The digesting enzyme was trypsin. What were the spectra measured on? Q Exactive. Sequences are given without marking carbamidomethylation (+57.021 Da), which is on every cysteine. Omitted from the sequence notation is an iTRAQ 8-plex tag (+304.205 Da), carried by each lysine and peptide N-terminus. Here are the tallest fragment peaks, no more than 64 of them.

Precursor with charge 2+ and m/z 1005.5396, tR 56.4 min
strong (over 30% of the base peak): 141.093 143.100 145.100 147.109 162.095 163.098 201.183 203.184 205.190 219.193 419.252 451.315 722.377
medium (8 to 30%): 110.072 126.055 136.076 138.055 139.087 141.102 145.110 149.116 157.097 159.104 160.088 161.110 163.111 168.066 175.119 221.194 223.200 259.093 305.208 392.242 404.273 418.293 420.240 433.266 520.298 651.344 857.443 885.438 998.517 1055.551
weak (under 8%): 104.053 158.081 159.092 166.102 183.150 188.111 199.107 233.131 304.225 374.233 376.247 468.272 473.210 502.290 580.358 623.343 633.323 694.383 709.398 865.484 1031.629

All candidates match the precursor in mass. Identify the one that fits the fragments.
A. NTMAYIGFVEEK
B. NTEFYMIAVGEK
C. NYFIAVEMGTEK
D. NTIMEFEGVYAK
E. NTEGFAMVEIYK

Answer: A (NTMAYIGFVEEK).

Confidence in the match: 99%
Ion assignments: M immonium = 104.05 | Y immonium = 136.08 | cleaved tag = 305.21 | b1 = 419.25 | y1 = 451.32 | b2-H2O = 502.29 | b2 = 520.30 | y2 = 580.36 | a3 = 623.34 | b3-H2O = 633.32 | b3 = 651.34 | a4 = 694.38 | y3 = 709.40 | b4 = 722.38 | a5 = 857.44 | b5 = 885.44 | b6 = 998.52 | b7 = 1055.55